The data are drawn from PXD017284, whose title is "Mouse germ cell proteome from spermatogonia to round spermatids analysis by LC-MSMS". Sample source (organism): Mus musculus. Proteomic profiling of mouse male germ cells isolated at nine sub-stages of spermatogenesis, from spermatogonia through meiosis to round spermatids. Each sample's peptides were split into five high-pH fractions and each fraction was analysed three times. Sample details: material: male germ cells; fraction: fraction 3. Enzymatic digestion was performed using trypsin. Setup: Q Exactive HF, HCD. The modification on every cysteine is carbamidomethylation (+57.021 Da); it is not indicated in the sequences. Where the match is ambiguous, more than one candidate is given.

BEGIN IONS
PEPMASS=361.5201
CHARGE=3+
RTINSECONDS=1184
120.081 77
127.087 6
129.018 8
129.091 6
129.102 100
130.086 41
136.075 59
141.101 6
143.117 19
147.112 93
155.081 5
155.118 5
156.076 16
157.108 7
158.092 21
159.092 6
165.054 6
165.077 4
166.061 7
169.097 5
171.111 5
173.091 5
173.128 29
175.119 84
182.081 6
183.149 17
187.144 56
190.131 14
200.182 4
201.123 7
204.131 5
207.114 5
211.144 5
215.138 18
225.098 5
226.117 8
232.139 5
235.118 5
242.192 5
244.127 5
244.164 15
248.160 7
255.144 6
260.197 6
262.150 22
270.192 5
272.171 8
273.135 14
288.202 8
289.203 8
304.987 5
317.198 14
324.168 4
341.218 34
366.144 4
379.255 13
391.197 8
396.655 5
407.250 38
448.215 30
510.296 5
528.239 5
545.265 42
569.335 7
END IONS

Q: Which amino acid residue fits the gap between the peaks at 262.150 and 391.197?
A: The step is 129.047; glutamate (E) has residue mass 129.043 and matches it.

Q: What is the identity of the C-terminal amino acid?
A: R (arginine).

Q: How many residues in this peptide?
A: Residue count: 9.

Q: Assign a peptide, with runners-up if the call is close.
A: RIHMPGESR 0.99

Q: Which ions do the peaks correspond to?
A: b2-NH3++ = 127.087, y1-H2O = 157.108, y1-NH3 = 158.092, y1 = 175.119, b3++ = 204.131, y2 = 262.150, b2 = 270.192, y5++ = 273.135, a3 = 379.255, y3 = 391.197, b3 = 407.250, y4 = 448.215, y5-NH3 = 528.239, y5 = 545.265

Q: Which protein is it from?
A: Proliferation marker protein Ki-67 (Mki67, E9PVX6), residues 1035 to 1043.

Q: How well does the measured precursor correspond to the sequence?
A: Referenced to the computed m/z of 361.5223, the error is -6.1 ppm.

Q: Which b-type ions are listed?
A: b2 and b3.

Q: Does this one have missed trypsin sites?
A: Number missed: 1, directly after R1.